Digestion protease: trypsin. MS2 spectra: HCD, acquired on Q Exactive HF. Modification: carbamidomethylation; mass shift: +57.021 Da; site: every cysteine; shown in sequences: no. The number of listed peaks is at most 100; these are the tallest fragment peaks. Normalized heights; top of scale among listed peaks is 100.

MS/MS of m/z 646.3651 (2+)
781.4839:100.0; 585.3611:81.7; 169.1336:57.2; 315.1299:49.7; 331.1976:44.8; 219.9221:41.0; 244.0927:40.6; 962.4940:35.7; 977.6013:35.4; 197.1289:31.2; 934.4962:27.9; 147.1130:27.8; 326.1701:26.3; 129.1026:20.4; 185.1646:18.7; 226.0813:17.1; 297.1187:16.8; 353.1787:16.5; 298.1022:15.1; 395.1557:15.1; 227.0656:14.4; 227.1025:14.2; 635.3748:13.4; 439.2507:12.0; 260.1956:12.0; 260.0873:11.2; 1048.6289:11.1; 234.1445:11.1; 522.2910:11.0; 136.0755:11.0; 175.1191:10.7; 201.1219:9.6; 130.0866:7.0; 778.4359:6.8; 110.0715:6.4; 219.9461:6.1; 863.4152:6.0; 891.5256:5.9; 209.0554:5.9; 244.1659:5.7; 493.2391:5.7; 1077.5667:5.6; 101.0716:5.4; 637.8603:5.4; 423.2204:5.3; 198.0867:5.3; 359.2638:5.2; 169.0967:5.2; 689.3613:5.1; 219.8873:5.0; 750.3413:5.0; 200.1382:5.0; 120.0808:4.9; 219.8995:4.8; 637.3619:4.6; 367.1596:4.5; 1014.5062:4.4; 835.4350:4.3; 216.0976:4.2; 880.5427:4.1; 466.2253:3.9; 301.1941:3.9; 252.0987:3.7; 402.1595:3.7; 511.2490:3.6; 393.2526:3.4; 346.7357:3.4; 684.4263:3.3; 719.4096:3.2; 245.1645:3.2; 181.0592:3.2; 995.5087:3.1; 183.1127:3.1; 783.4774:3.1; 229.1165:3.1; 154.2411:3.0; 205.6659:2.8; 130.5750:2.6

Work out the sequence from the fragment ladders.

A precursor at m/z 646.3651 with charge 2+ means a neutral mass of 1290.716 Da.

In the y series, reading runs from the C-terminus and begins at water plus a proton (19.018):
y1 147.1130: +128.0952 = K
y2 260.1956: +113.0826 = L/I
y3 359.2638: +99.0682 = V
y5 585.3611: +226.0973 = perhaps E + P (order unknown)
y6 684.4263: +99.0652 = V
y7 781.4839: +97.0576 = P
y8 880.5427: +99.0588 = V
y9 977.6013: +97.0586 = P
y10 1048.6289: +71.0276 = A
Taking the last y ion from MH+ leaves 243.09 = perhaps D + Q, or E + N, or G + W (order unknown)

b ladder, starting at 1.007 for a proton, read from the N-terminus:
b2 244.0927: +243.0854 = perhaps D + Q, or E + N, or G + W (order unknown)
b3 315.1299: +71.0372 = A
b5 511.2490: +196.1191 = perhaps P + V (order unknown)

Putting the steps together: [243.0854 Da]APVPV[226.0973 Da]VLK. This is not a full sequence. L stands for leucine or isoleucine, which have the same mass.

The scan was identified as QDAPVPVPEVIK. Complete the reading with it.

Gap 243.0854 -> QD (243.086)
Gap 226.0973 -> PE (226.095)
The whole peptide comes to 1290.718 Da, against 1290.716 measured.

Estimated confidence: 0.99
Annotation: a1 at 101.07, y1-H2O at 129.10, y1-NH3 at 130.09, y1 at 147.11, internal AP at 169.10, internal PV-CO at 169.13, internal PV at 197.13, internal EV-CO at 201.12, a2 at 216.10, b2-H2O at 226.08, b2-NH3 at 227.07, internal PE at 227.10, internal EV at 229.12, b2 at 244.09, y2 at 260.20, b3-H2O at 297.12, b3-NH3 at 298.10, b3 at 315.13, internal VPE at 326.17, y3 at 359.26, b4-NH3 at 395.16, internal PVPE at 423.22, internal PEVI at 439.25, b5-H2O at 493.24, b5 at 511.25, internal PVPEV at 522.29, y5 at 585.36, internal PVPEVI at 635.37, precursor-H2O++ at 637.36, precursor-NH3++ at 637.86, y6 at 684.43, b7-H2O at 689.36, y7 at 781.48, y8 at 880.54, y9 at 977.60, b10-H2O at 1014.51, y10 at 1048.63